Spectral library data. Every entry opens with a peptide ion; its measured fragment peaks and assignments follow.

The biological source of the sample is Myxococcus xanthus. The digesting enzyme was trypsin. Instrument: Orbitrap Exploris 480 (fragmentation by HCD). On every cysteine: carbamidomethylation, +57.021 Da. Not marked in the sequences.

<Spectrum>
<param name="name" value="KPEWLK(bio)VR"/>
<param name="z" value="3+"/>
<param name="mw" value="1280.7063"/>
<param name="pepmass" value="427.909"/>
<mz>256.146 274.188 285.135 310.111 310.158 310.200 312.180 314.683 327.130 337.186 339.178 343.169 353.697 355.196 356.171 362.178 370.691 371.186 372.223 395.193 404.722 409.069 410.205 412.228 413.238 414.250 418.721 423.191 440.213 457.269 490.279 496.181 510.274 511.290 513.208 515.319 526.274 539.282 541.278 579.276 583.840 592.345 596.307 611.333 624.285 625.345 626.348 628.359 641.300 642.318 650.351 654.357 667.377 669.297 671.386 723.356 737.361 739.379 740.375 754.399 755.386 756.403 767.391 838.492</mz>
<I>590 9999 818 700 6508 618 598 1473 3569 832 619 1118 945 709 707 833 1086 710 613 1058 1119 903 718 994 2309 3083 1199 1205 2390 615 924 897 1810 1030 3330 643 1285 1204 3012 732 1172 659 1426 606 592 1407 2073 8774 2851 1525 620 2663 837 595 1909 731 686 846 3803 852 690 1360 1120 602</I>
<ion>"" "y2" "" "" "" "" "" "y3^2" "" "b3-H2O" "" "" "" "b3" "" "" "" "" "" "" "" "" "" "" "" "" "" "" "" "" "" "" "" "" "" "" "" "" "b4" "" "" "" "" "y3-NH3" "" "" "" "y3" "" "" "" "b5" "" "" "" "" "" "" "" "" "" "" "" ""</ion>
</Spectrum>
Match confidence: 90%

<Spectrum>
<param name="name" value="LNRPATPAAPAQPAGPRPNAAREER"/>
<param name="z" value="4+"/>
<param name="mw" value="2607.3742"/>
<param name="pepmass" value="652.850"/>
<mz>297.156 300.154 304.161 353.704 366.711 375.717 384.234 397.239 411.235 446.754 474.251 495.280 495.776 511.265 516.937 530.801 552.803 567.293 572.968 596.648 609.347 625.383 626.834 632.823 635.362 641.854 642.096 642.343 648.344 648.600 648.846 649.094 649.339 662.347 689.862 701.864 702.362 710.873 742.388 742.725 743.046 766.395 766.883 769.084 774.901 779.404 779.895 780.896 802.411 810.423 812.098 818.102 821.462 850.438 858.947 864.499 892.499 894.481 894.965 929.982 930.471 978.514 1060.590 1188.651</mz>
<I>1758 368 1249 424 405 746 1267 694 1749 1926 2374 890 505 600 920 399 724 1309 9999 1468 404 485 459 521 1031 593 919 768 430 962 1505 1018 376 487 377 655 2125 8560 533 932 446 579 512 877 1402 740 375 421 453 1723 769 489 2152 1406 6073 1249 7814 1524 1107 547 510 586 997 760</I>
<ion>"int PAQ" "" "y2" "" "b7-H2O^2" "b7^2" "b3" "" "b8^2" "b9^2" "y13^3" "b10^2" "" "" "y14^3" "b11^2" "" "" "y16^3" "y17^3" "" "" "y11^2" "" "b6-H2O" "" "" "" "precursor-H2O^4" "precursor-NH3^4" "precursor-NH3^4 iso1" "precursor-NH3^4 iso2" "precursor-NH3^4 iso3" "y12^2" "" "y13-H2O^2" "y13-NH3^2" "y13^2" "y22^3" "y22^3 iso1" "" "y14-NH3^2" "" "b23^3" "y14^2" "" "" "" "" "y15^2" "b24^3" "" "b8" "y16-NH3^2" "y16^2" "" "b9" "" "" "y18^2" "" "y19^2" "b11" "b12"</ion>
</Spectrum>
Match confidence: 99%

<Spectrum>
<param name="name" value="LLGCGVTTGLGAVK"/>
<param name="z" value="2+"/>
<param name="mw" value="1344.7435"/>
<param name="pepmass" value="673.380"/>
<mz>251.102 272.171 275.080 279.097 331.145 346.155 374.240 408.139 459.244 524.759 531.786 542.300 544.345 550.308 572.317 581.307 600.311 601.335 604.304 617.335 618.359 619.360 621.833 622.325 645.393 655.329 663.861 664.352 689.391 701.405 710.358 746.443 758.385 796.427 799.386 803.404 803.874 804.417 805.404 812.430 825.391 831.467 845.509 847.429 856.446 857.480 858.463 896.416 896.914 902.532 903.515 911.451 916.469 938.479 1000.516 1018.517 1062.568 1067.522 1101.571 1119.582 1130.588 1131.602 1147.572 1160.605</mz>
<I>5096 1043 609 1312 626 887 1057 968 659 937 914 624 1056 699 909 718 548 529 718 522 508 513 623 527 1796 831 713 1012 914 533 702 6701 1005 766 574 796 817 2600 669 729 3229 916 1125 1035 1116 1490 1105 832 1243 5398 2738 834 576 1984 532 1977 1516 1171 503 9999 659 1938 1670 537</I>
<ion>"" "" "int GCG" "" "int LGC" "" "y4" "" "" "" "y11^2" "" "y6" "" "" "" "" "" "" "" "" "" "" "" "y7" "" "" "" "" "" "" "y8" "" "" "" "" "" "" "" "" "" "" "y9" "" "" "" "" "" "" "y10" "" "" "" "" "" "" "y11" "" "y12-H2O" "y12" "" "" "" ""</ion>
</Spectrum>
Match confidence: 99%

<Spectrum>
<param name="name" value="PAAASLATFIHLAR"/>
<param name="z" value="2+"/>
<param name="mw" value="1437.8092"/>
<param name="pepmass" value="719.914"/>
<mz>272.160 279.097 283.143 283.176 301.150 305.542 311.170 325.187 327.166 333.193 338.299 343.201 351.205 359.242 370.210 380.194 398.201 414.233 422.239 465.284 483.295 493.275 496.298 511.289 512.300 554.335 564.836 565.323 582.327 600.357 609.384 626.859 635.860 636.372 665.361 671.394 671.882 683.384 710.906 711.410 756.451 812.438 849.445 851.435 852.426 857.497 899.482 911.502 928.534 928.753 930.558 945.536 1041.620 1080.592 1110.636 1128.654 1128.957 1130.678 1193.689 1199.689 1270.726 1341.762 1343.793</mz>
<I>415 365 371 1529 479 339 4877 376 630 316 336 376 768 1197 430 1434 2734 511 1771 423 828 2359 3323 1211 380 370 971 541 1260 669 2191 671 1699 704 634 969 674 474 1166 1452 2997 517 417 670 469 7147 503 505 9999 629 1230 490 4415 586 593 7130 451 1371 400 3576 3655 1541 417</I>
<ion>"int ASL" "" "" "a4" "int AAAS" "" "b4" "" "" "" "" "" "" "y3" "a5" "b5-H2O" "b5" "" "" "" "a6" "b6-H2O" "y4" "b6" "y9-H2O^2" "" "y10^2" "" "b7" "y11^2" "y5" "y12-H2O^2" "y12^2" "" "b8-H2O" "y13^2" "" "b8" "precursor-H2O^2" "precursor-NH3^2" "y6" "b9-H2O" "" "" "" "y7" "" "y8-NH3" "y8" "" "" "" "y9" "b11" "y10-H2O" "y10" "" "" "b12" "y11" "y12" "y13" ""</ion>
</Spectrum>
Match confidence: 99%